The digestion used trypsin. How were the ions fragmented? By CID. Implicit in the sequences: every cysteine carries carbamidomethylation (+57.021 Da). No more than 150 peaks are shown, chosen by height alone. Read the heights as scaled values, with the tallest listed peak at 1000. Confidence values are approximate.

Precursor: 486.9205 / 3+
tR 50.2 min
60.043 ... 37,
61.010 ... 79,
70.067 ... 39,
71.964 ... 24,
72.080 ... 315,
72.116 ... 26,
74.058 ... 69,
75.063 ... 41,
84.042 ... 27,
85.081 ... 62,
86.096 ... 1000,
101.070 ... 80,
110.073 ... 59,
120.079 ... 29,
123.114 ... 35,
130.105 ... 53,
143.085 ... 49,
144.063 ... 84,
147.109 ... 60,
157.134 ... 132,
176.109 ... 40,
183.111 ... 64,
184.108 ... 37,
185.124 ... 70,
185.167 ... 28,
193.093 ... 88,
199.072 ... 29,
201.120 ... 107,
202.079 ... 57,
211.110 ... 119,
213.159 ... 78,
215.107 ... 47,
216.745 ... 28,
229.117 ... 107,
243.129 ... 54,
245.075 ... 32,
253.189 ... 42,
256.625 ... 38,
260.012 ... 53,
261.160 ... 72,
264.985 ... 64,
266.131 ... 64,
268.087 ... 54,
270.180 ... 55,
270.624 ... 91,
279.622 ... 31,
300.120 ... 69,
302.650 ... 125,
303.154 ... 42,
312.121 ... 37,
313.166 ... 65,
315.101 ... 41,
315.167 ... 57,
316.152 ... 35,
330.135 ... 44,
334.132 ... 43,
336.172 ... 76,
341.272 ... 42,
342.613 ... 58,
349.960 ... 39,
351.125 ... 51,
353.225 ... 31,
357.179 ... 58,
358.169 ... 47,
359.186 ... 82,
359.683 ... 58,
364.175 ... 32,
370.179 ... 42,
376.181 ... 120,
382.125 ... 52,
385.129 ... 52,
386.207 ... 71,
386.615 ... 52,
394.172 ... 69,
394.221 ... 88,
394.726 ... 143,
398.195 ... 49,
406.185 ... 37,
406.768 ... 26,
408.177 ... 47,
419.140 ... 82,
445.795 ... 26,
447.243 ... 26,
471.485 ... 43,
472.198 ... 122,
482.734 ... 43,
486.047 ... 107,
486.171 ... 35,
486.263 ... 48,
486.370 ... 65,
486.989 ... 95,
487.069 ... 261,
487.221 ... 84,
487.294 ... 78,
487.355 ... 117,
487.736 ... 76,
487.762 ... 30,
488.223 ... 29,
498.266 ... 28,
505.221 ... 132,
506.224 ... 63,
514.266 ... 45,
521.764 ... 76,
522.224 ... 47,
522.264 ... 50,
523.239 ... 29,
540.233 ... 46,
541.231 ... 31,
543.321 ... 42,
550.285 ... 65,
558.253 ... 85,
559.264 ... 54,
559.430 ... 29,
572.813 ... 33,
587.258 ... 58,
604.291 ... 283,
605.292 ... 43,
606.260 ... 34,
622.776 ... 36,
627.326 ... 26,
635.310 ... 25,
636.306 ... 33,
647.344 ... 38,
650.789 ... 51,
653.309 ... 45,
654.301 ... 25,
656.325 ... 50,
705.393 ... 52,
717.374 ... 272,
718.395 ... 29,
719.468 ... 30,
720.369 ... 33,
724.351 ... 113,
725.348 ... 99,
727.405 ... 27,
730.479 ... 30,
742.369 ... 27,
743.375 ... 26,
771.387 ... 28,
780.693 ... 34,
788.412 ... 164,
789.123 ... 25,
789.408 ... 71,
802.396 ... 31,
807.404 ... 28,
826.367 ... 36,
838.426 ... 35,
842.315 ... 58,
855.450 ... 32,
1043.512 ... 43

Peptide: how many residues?
13 residues long.

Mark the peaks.
74.058 y1++, 376.181 y3+, 505.221 y4+, 604.291 y5+, 302.650 y5++, 717.374 y6+, 788.412 y7+, 229.117 b2+, 357.179 b3+, 558.253 b5+, 742.369 b7+, 855.450 b8+, 358.169 y3-H2O+, 771.387 y7-NH3+, 211.110 b2-H2O+, 654.301 b6-NH3+, 838.426 b8-NH3+, 201.120 a2+, 213.159 internal-LV, 245.075 internal-ED, 315.167 internal-NSL, 72.080 V immonium, 86.096 L/I immonium, 101.070 Q immonium, 303.154 y5++ M+1, 506.224 y4+ M+1, 605.292 y5+ M+1, 743.375 b7+ M+1

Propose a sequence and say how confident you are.
EVQNSLALVEDNK
Estimated confidence: 99%

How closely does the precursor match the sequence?
The theoretical m/z is 486.9193, which gives an error of +2.4 ppm.